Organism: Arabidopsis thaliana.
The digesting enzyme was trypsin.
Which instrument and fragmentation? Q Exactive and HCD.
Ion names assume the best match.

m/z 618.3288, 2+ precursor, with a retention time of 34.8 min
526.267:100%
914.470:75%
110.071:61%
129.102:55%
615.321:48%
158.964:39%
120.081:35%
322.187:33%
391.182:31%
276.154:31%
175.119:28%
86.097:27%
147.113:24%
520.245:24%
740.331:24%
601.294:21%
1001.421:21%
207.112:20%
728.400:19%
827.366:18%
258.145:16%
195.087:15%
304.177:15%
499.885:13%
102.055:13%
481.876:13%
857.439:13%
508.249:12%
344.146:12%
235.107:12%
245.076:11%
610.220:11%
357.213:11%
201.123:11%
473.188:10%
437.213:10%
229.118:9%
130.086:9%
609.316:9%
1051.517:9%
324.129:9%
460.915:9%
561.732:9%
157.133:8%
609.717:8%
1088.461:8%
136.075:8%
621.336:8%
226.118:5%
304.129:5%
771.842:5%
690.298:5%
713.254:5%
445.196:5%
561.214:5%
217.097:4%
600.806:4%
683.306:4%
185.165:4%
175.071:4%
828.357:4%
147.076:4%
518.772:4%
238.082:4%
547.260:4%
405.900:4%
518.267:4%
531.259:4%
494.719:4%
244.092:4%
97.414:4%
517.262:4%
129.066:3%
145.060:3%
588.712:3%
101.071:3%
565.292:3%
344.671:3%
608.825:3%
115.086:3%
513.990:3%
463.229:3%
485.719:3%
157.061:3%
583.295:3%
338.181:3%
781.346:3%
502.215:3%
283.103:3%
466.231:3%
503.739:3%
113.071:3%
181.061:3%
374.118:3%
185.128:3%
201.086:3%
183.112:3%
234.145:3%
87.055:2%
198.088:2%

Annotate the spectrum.
175.12 y(1) +R; 518.27 y(4) +QSQ; 615.32 y(5) +P; 728.40 y(6) +I; 857.44 y(7) +E; 914.47 y(8) +G; 1051.52 y(9) +H; 526.27 y(9)^2+; 185.13 b(2) +AL; 322.19 b(3) +H; 508.25 b(5) +GE; 621.34 b(6) +I; 517.26 y(9)-H2O^2+; 304.18 b(3)-H2O; 157.13 a(2); 609.32 precursor-H2O^2+; 324.13 HGE internal; 437.21 LHGE internal; 86.10 imm(L/I); 101.07 imm(Q); 102.06 imm(E); 110.07 imm(H)

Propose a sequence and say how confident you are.
1. ALHGEIPQSQR	0.99